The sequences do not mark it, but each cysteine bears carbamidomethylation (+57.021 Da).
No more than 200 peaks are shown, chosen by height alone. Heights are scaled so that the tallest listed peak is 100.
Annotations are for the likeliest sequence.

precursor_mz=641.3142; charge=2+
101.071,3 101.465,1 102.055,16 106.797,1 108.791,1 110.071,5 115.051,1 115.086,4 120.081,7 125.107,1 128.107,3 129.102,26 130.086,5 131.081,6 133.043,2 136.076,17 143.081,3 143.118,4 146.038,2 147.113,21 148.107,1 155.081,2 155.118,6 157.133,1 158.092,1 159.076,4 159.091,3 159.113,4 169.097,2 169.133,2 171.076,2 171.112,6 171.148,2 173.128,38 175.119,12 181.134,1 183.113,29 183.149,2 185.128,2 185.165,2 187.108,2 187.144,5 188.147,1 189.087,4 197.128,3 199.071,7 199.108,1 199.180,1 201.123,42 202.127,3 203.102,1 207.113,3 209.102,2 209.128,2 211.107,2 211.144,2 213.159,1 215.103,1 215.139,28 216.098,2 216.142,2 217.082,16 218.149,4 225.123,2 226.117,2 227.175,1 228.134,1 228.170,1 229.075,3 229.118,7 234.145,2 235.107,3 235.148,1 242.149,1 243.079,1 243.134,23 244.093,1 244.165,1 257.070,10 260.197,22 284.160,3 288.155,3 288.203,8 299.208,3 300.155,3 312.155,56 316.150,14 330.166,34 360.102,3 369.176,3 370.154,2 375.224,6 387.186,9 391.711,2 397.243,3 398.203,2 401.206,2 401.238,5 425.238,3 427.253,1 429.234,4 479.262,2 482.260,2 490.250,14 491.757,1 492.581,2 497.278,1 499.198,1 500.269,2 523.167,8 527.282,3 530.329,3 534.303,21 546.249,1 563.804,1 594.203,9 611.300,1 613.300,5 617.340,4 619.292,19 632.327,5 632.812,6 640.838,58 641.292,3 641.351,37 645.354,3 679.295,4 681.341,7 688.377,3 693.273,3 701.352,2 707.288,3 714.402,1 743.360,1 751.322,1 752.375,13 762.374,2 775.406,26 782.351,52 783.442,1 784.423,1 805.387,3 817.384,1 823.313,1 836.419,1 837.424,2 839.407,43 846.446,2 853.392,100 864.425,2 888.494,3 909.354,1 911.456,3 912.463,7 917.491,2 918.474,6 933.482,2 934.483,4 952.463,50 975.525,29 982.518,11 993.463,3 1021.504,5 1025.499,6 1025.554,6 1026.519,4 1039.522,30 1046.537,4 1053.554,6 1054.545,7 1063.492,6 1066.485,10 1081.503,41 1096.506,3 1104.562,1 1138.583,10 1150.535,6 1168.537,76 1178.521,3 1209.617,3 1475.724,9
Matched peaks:
853.392,y7
1168.537,y10
312.155,b3-H2O
782.351,y6
952.463,y8
201.123,b2
1081.503,y9
173.128,a2
330.166,b3
183.113,b2-H2O
129.102,y1-H2O
260.197,y2
147.113,y1
619.292,y5
136.076,Imm-Y
102.055,Imm-E
217.082,internal-SE
316.150,internal-SEV
490.250,y4
387.186,internal-SEVA
523.167,internal-YEDD
199.071,internal-SE-H2O
229.118,internal-EV
375.224,y3
171.112,internal-VA
1150.535,y10-H2O
1063.492,y9-H2O
130.086,y1-NH3
401.238,a4
429.234,b4
189.087,internal-SE-CO
143.118,internal-VA-CO
207.113,internal-AY-CO
235.107,internal-AY
360.102,internal-EDD
300.155,internal-EVA
202.127,b2+i
482.260,b5-H2O
500.269,b5
211.107,internal-EV-H2O
Call: ISEVAYEDDIK, probability 0.99
PTMs: none
Calculated monoisotopic mass: 1280.6136 Da
Explained intensity: 53%
Bonds covered: 10 of 10
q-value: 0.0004
Precursor neutral mass: 1280.614 Da

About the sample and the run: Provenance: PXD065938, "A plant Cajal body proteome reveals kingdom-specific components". Sample source (organism): Nicotiana benthamiana. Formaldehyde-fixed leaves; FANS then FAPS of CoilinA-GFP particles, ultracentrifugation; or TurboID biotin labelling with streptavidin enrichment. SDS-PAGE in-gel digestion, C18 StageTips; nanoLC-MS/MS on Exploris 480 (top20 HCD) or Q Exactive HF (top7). Digested with trypsin. Where isotope peaks gave a fragment's charge, it was converted to its singly charged m/z.